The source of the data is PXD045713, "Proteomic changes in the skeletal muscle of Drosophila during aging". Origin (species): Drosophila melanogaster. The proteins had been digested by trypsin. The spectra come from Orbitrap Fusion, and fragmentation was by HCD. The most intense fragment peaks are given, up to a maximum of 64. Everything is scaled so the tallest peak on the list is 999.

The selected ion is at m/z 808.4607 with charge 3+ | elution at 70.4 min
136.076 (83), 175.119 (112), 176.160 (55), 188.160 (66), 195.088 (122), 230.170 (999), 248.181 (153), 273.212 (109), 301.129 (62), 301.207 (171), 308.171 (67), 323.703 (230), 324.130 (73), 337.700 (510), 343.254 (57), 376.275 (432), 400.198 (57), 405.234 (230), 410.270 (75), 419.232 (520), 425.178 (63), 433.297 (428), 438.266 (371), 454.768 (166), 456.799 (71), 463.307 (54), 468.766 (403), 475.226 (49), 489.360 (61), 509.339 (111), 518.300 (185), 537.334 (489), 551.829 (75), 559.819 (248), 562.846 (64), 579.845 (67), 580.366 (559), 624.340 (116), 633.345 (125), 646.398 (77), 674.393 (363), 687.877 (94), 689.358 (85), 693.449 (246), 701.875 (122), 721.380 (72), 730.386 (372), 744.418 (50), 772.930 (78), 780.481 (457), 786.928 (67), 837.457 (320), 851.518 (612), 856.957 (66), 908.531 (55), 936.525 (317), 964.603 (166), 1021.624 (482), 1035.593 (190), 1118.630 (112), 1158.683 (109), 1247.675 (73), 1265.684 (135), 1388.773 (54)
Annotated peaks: 376.275 is y1, 433.297 is y2, 580.366 is y3, 693.449 is y4, 780.481 is y5, 851.518 is y6, 964.603 is y7, 1021.624 is y8, 1158.683 is y9, 579.845 is y9^2, 1388.773 is y11, 744.418 is y12^2, 301.207 is b1, 438.266 is b2, 537.334 is b3, 674.393 is b4, 337.700 is b4^2, 837.457 is b5, 419.232 is b5^2, 936.525 is b6, 468.766 is b6^2, 1035.593 is b7, 518.300 is b7^2, 1265.684 is b9, 633.345 is b9^2, 701.875 is b10^2, 730.386 is b11^2, 786.928 is b12^2, 1118.630 is b8-18, 559.819 is b8-18^2, 1247.675 is b9-18, 624.340 is b9-18^2, 721.380 is b11-18^2, 856.957 is b14-18^2, 273.212 is a1, 410.270 is a2, 509.339 is a3, 646.398 is a4, 908.531 is a6, 195.088 is HG internal, 301.129 is HY internal, 308.171 is HGI internal, 324.130 is EHG internal, 400.198 is VHY internal, 425.178 is TEHG internal, 136.076 is Y immonium, 230.170 is cleaved tag
Interpretation: (tmt)-AHVHYVVTEHGIASLFGK(tmt)
Estimated confidence: firm
Modified residues: a TMT 6/10/11-plex tag on the N-terminus and a TMT 6/10/11-plex tag on K18; Elemental formula: C107[13C]8H177N27[15N]2O28; Theoretical neutral mass: 2422.3527 Da; Precursor error: +3.1 ppm; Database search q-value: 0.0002; From protein: GM14349p (anon-WO0153538.36, Q9VAC1); Observed mass: 2422.360 Da; Order taken from the database: T8-E9